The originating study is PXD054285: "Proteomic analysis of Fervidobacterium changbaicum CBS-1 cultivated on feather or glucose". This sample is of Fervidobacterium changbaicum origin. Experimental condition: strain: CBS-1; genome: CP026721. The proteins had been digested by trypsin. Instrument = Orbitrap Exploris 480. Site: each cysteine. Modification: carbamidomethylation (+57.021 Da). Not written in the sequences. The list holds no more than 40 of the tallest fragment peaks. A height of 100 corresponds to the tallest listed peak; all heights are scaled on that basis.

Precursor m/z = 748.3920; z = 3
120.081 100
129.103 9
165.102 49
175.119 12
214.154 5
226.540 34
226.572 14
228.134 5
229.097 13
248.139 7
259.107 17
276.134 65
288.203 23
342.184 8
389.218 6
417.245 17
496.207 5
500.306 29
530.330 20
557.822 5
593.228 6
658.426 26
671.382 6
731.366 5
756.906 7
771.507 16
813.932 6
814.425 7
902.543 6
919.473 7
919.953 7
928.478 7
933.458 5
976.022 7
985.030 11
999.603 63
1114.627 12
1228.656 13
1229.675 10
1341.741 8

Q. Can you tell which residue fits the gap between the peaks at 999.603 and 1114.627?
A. Gap: 115.024 | Match: aspartate (D) | Residue mass: 115.027

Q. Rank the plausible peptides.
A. FQLNNNGNLNDPMIKIELR (prob. 99%)

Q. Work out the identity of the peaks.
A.
ion	m/z
immonium F	120.08
y1	175.12
int(LN)	228.13
a2	248.14
b2-NH3	259.11
b2	276.13
y2	288.20
int(PMI)	342.18
b3	389.22
y3	417.25
y8++	500.31
y4	530.33
y9++	557.82
y5	658.43
y11++	671.38
y13++	756.91
y6	771.51
y14++	813.93
y7	902.54
y16-NH3++	919.47
y8	999.60
y9	1114.63
y10	1228.66
y11	1341.74

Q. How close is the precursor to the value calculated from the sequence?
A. Error +0.6 ppm vs. calculated m/z 748.3916.